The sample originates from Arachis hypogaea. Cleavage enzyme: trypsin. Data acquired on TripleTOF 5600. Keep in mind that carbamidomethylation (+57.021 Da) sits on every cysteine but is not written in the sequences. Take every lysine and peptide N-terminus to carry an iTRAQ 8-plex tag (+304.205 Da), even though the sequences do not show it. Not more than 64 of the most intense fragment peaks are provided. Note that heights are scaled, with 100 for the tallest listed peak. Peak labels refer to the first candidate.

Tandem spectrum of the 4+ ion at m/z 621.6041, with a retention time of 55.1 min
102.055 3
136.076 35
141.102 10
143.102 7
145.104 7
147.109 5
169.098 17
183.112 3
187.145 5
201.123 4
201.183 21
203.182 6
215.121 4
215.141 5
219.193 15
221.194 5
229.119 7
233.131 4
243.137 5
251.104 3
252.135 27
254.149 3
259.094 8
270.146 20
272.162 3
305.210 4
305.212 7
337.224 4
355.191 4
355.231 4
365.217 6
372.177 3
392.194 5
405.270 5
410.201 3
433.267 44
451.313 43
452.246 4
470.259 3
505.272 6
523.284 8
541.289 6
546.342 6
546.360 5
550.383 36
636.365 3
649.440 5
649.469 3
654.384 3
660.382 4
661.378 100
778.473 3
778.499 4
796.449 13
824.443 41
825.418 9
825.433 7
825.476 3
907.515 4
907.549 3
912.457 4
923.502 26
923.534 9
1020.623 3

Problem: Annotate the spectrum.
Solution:
451.313: y(1)
550.383: y(2)
778.499: y(4)
907.549: y(5)
1020.623: y(6)
546.342: y(7)++
433.267: b(1)
546.360: b(2)
661.378: b(3)
824.443: b(4)
923.502: b(5)
405.270: a(1)
796.449: a(4)
141.102: int PA-CO
169.098: int PA
183.112: int IS-H2O
201.123: int IS
229.119: int LD
252.135: int PAT-H2O
254.149: int ISA-H2O
270.146: int PAT
272.162: int ISA
372.177: int LEE
470.259: int PATIS
102.055: Imm-E
136.076: Imm-Y
305.212: cleaved tag

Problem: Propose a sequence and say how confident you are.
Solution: QLDYVPATISALEEVVK
Certainty: 99%